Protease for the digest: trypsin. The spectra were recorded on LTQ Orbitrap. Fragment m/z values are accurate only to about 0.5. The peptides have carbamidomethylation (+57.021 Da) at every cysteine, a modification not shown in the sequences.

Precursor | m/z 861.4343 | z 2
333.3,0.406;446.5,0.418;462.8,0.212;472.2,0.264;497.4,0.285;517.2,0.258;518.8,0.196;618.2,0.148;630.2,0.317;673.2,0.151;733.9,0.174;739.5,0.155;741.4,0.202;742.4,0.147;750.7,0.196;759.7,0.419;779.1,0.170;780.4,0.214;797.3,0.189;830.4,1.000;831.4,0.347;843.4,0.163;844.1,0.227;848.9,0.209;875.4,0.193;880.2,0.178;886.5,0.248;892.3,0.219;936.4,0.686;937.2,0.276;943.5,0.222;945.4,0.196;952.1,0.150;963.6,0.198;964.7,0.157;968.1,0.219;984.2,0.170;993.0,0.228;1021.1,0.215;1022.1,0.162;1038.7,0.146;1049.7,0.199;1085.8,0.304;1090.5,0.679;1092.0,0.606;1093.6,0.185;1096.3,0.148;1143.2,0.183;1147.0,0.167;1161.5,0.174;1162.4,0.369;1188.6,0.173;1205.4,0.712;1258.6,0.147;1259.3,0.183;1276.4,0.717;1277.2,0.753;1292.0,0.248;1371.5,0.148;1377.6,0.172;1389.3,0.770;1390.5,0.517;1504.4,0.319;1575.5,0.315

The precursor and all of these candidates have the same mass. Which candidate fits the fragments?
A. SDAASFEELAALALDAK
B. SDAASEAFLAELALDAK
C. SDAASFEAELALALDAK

Which one? B, SDAASEAFLAELALDAK. How many b and y ions match? 13 for A, 20 for B and 16 for C.

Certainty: 99%
Peak labels:
y3	333.3
y9^2	472.2
y5	517.2
y6	630.2
y7-H2O	741.4
b8	779.1
y8	830.4
y8 13C	831.4
b9	892.3
y9	943.5
b10-H2O	945.4
y10	1090.5
y11	1161.5
b12	1205.4
b13-H2O	1258.6
b13	1276.4
b14-H2O	1371.5
y13	1377.6
b14	1389.3
b14 13C	1390.5
b15	1504.4
b16	1575.5